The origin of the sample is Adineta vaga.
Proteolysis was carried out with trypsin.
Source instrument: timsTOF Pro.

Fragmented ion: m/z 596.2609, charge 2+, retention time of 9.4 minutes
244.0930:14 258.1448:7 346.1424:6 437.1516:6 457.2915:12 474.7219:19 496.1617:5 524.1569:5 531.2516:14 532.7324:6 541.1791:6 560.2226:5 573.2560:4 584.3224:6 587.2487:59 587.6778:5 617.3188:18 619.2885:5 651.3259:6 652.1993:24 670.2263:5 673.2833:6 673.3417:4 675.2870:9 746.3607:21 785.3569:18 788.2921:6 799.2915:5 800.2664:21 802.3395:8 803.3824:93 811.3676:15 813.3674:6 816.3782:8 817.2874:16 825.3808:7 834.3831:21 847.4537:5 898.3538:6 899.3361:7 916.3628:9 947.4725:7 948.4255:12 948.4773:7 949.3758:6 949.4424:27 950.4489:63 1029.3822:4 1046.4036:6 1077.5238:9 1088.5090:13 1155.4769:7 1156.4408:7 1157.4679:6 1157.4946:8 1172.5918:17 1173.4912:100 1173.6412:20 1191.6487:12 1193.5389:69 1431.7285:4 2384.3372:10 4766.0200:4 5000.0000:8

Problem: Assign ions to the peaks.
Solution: y6 811.3676, y7 +H 948.4255, y7^2 474.7219, b2 +QD 244.0930, b4 +HC[Carbamidomethyl] 541.1791, b5 +E 670.2263, b6 +F 817.2874, b7 +V 916.3628, y2-H2O 258.1448, b4-NH3 524.1569, b6-H2O 799.2915, b6-NH3 800.2664, b7-H2O 898.3538, b7-NH3 899.3361, parent-H2O^2 587.2487, C[Carbamidomethyl]EF internal 437.1516

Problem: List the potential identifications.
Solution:
1) QDHC[Carbamidomethyl]EFVEK (99%)

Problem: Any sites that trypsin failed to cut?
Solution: Missed sites: 0.

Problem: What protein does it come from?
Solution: F-box domain-containing protein (XAT740_LOCUS32287, A0A815IHW8, Adineta ricciae), residues 333 to 341 (shared; other genes: 1).

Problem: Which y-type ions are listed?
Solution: y6 and y7.

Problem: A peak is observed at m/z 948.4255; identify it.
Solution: The peak at m/z 948.4255 is assigned to y7, which represents the last 7 residues (HCEFVEK), charge 1+.